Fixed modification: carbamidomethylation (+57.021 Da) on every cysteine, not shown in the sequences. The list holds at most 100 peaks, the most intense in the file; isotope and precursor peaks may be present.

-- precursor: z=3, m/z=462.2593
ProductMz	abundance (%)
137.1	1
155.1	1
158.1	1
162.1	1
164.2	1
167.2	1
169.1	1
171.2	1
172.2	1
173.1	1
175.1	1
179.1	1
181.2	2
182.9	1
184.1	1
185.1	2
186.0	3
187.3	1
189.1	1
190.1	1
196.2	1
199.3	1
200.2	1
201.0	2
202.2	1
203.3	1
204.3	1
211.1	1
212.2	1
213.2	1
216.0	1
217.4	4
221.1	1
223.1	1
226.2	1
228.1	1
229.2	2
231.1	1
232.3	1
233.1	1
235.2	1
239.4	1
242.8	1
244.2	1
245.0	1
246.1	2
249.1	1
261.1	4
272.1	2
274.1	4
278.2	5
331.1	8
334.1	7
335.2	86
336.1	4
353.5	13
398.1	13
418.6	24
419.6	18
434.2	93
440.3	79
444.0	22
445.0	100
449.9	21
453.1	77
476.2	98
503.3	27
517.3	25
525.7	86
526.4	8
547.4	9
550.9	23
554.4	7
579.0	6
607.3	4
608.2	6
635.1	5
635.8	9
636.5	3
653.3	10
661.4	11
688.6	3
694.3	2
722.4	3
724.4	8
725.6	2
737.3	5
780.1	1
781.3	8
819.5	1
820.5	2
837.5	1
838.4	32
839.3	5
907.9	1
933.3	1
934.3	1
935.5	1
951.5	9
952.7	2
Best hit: TPQAPASANLVGPR[Label:13C(6)] - 0.99
Modified residues: a heavy SILAC label on R14; Precursor mass error: -0.4 ppm; Intensity explained: 46%; Bond coverage: 7 of 13; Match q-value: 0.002; Source protein: Serine/arginine repetitive matrix protein 2 (SRRM2, Q9UQ35); Organism: Homo sapiens; Precursor neutral mass: 1383.756 Da; Order not fixed by the main ion series: T1-A4, P5-S7, P13-R14
Peak annotations:
- 261.1: y2-17
- 278.2: y2
- 331.1: y6(2+)
- 335.2: y3
- 398.1: b4
- 434.2: y4
- 476.2: b10(2+)
- 525.7: b11(2+)
- 547.4: y5
- 554.4: b12(2+)
- 653.3: b7
- 661.4: y6
- 724.4: b8
- 838.4: b9
- 839.3: b9 13C
- 951.5: b10
- 952.7: b10 13C

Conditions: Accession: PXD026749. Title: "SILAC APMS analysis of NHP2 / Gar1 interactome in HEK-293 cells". The biological material was derived from Homo sapiens. Affinity purification coupled to triple SILAC quantification was used to map the interactomes of the box H/ACA RNP core proteins NHP2 and GAR1 in human cells, to identify assembly intermediates and associated factors. GFP-tagged baits were induced for 3 h in stable cell lines, and GFP-Trap immunoprecipitates from differently labelled control and bait cells were pooled and analysed together. Proteolysis: trypsin. Spectra were acquired on LTQ Orbitrap Elite. Fragment tolerance: 0.5 m/z.